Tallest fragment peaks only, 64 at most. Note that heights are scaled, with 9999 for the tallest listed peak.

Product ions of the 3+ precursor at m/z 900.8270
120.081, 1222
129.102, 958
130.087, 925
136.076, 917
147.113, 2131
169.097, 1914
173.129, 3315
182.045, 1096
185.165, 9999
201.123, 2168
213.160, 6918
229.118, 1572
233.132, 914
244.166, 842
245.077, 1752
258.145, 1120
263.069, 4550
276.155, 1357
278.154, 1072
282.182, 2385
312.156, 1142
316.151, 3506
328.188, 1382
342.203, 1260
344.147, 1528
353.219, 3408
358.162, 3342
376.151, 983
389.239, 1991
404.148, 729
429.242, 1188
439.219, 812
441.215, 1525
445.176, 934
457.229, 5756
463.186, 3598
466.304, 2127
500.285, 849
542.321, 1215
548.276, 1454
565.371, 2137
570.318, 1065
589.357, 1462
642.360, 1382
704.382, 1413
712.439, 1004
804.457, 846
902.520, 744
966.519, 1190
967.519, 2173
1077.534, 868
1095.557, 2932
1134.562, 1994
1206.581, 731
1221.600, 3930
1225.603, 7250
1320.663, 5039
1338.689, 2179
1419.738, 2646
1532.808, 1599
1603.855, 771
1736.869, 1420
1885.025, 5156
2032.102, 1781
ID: LVEDIVFPALALVVSGGHTELVYMK, probability 0.99
Molecular formula: C126H202N28O35S | Monoisotopic mass: 2699.4608 Da | Precursor mass error: -0.6 ppm | Explained intensity: 61% | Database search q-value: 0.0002 | Protein match: tRNA N6-adenosine threonylcarbamoyltransferase (tsaD, O05518) | Order taken from the database: L1-V2, P8-L10, G17-V22
Matched peaks:
m/z 120.08: Imm-F
m/z 129.10: y1-H2O
m/z 130.09: y1-NH3
m/z 136.08: Imm-Y
m/z 147.11: y1
m/z 169.10: int. PA
m/z 185.17: a2
m/z 201.12: int. VE-CO
m/z 213.16: b2
m/z 229.12: int. VE
m/z 245.08: int. ED
m/z 278.15: y2
m/z 282.18: int. PAL
m/z 328.19: int. DIV
m/z 342.20: b3
m/z 344.15: int. VED
m/z 353.22: int. PALA
m/z 358.16: int. EDI
m/z 439.22: b4-H2O
m/z 441.22: y3
m/z 457.23: b4
m/z 466.30: int. PALAL
m/z 542.32: a5
m/z 565.37: int. PALALV
m/z 570.32: b5
m/z 1077.53: y9
m/z 1134.56: y10
m/z 1221.60: y11
m/z 1320.66: y12
m/z 1419.74: y13
m/z 1532.81: y14
m/z 1603.86: y15
m/z 1885.03: y18
m/z 2032.10: y19

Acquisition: The sample was sourced from Bacillus subtilis subsp. subtilis str. 168. The study maps protein–protein interactions in Bacillus subtilis by combining in-cell crosslinking MS, co-fractionation MS and AlphaFold-Multimer structure prediction. In this co-fractionation dataset, lysates of cells crosslinked in vivo with DSSO and of untreated cells (three replicates each) were separated by size exclusion chromatography and fractions analysed by label-free LC-MS/MS to compare co-elution profiles. Sample conditions: strain: 168. The protein sample was treated with trypsin for digestion. Instrument | Q Exactive.